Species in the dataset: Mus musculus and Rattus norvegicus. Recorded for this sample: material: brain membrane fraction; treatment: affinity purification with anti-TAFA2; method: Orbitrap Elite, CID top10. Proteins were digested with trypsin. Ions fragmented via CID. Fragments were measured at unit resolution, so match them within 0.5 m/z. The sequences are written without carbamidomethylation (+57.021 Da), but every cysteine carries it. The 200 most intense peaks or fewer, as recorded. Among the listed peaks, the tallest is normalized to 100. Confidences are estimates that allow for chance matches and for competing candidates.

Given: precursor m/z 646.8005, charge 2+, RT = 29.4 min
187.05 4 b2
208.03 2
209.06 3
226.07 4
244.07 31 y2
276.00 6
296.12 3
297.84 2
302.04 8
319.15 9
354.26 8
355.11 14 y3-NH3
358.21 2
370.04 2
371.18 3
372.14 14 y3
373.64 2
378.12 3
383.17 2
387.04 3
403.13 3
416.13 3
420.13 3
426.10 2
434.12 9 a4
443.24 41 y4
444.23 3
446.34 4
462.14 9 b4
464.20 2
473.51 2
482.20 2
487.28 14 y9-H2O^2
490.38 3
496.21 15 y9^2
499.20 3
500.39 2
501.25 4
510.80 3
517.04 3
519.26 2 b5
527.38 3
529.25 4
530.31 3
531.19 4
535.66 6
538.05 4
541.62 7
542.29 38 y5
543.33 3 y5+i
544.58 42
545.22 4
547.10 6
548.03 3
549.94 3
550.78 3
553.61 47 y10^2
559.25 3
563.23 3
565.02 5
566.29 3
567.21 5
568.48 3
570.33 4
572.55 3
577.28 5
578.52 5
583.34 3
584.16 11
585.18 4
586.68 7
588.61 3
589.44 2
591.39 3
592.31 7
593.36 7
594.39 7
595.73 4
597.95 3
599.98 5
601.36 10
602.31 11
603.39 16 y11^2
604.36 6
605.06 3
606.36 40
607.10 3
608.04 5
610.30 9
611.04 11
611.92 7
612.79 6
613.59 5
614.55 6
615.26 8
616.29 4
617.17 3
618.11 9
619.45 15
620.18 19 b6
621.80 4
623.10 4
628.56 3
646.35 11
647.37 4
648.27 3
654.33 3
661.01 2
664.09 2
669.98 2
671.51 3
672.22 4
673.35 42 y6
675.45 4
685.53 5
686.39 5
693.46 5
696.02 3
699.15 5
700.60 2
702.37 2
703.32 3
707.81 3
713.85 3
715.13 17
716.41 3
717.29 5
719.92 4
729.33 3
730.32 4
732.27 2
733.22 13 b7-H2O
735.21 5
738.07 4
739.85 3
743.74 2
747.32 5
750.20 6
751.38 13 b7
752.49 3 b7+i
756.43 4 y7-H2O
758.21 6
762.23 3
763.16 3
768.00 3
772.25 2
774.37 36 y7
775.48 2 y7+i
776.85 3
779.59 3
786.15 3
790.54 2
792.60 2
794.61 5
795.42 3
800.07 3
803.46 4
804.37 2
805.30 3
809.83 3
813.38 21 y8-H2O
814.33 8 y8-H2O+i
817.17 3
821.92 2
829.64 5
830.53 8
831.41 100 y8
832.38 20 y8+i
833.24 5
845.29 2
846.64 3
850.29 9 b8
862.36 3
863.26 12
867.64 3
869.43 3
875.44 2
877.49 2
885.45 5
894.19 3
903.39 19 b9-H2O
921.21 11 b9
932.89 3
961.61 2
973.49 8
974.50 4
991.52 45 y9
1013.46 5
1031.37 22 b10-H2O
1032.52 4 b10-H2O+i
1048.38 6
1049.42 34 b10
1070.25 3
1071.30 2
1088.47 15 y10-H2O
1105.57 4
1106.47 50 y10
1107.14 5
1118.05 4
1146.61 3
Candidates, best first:
  SVN[Deamidated]CGTMVAQPK (0.99)
Modified residues: deamidation on N3 | Chemical formula: C52H89N15O19S2 | Matched intensity: 49% | Backbone bonds with an ion: 10 of 11 | From protein: Septin (Septin7, E9Q1G8) | Protein's organism: Mus musculus | Order not fixed by the main ion series: P11-K12